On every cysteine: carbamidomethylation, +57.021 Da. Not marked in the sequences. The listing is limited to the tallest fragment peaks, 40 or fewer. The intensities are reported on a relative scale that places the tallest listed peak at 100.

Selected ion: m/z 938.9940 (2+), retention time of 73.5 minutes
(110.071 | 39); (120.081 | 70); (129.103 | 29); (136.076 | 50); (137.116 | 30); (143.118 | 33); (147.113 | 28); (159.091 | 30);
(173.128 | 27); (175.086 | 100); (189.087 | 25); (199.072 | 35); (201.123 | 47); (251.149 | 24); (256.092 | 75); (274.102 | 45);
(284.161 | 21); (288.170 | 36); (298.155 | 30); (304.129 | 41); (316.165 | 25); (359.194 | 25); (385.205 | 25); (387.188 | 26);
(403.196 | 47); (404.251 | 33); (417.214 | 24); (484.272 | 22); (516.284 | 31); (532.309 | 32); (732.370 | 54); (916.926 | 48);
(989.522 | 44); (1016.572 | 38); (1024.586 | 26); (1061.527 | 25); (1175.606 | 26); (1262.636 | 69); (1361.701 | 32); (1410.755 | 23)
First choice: VTW[Oxidation]LVSWTENIQGSIK (confidence 90%)
Theoretical neutral mass: 1875.9731 Da
Precursor mass error: +0.2 ppm
Explained intensity: 31%
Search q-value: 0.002
Species: Homo sapiens
Order not fixed by the main ion series: V1-T2, W7-I11, G13-I15
Assignments: {"y1-H2O": 129.103, "y1": 147.113, "Imm-W": 159.091, "a2": 173.128, "b2": 201.123, "b3": 403.196, "y4": 404.251, "internal TW[Oxidation]L": 417.214, "b4": 516.284, "y5": 532.309, "y10": 1175.606, "y11": 1262.636, "y12": 1361.701}

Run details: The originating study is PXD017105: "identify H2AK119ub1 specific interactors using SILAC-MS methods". Taxonomy: Homo sapiens. Recorded for this sample: strain: HEK293T; material: nuclear extract pull-down; extract: mononucleosome pull-down, in-gel digest; bait: H2AK119ub1 mononucleosome and unmodified H2A mononucleosome mixed. Enzyme: trypsin. Instrument: Q Exactive (fragmentation by HCD).